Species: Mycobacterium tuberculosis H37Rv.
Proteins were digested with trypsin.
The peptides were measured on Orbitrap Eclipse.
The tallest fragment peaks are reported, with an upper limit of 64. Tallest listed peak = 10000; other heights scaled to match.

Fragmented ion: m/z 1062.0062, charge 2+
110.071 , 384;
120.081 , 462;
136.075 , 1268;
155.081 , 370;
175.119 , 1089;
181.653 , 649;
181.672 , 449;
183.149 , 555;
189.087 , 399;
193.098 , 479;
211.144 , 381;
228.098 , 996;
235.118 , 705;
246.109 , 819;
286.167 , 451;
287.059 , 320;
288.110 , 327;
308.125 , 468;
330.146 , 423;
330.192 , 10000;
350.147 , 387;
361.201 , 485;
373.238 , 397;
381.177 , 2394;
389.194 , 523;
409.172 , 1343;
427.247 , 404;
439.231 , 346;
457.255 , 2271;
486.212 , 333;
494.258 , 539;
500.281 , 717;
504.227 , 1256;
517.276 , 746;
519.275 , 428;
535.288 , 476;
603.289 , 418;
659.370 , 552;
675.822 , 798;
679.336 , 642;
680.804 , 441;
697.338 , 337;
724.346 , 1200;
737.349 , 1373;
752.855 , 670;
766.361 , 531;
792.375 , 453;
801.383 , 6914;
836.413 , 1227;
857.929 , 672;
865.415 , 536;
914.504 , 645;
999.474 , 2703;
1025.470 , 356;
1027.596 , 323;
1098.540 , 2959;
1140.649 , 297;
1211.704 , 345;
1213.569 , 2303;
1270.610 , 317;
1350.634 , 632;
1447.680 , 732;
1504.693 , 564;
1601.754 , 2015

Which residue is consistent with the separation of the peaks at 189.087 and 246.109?
The observed gap, 57.022, agrees with the residue mass of glycine (G), 57.021.

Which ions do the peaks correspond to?
175.12 [y1], 519.28 [y4], 737.35 [y6], 836.41 [y7], 999.47 [y8], 1098.54 [y9], 1213.57 [y10], 1350.63 [y11], 675.82 [y11^2], 1447.68 [y12], 724.35 [y12^2], 1504.69 [y13], 752.86 [y13^2], 1601.75 [y14], 801.38 [y14^2], 857.93 [y15^2], 189.09 [b2], 246.11 [b3], 409.17 [b4], 1025.47 [b10], 792.38 [y14-H2O^2], 228.10 [b3-H2O], 504.23 [b10-H2O^2], 381.18 [a4], 155.08 [int(PG)], 183.15 [int(LP-CO)], 211.14 [int(LP)], 235.12 [int(PH)], 308.13 [int(SGY)], 350.15 [int(PHD)], 389.19 [int(PGPH)], 603.29 [int(PGPHDV)], 110.07 [immonium H], 136.08 [immonium Y]

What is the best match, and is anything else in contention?
TSGYLPGPHDVYVSMNMVR
Reliability: 99%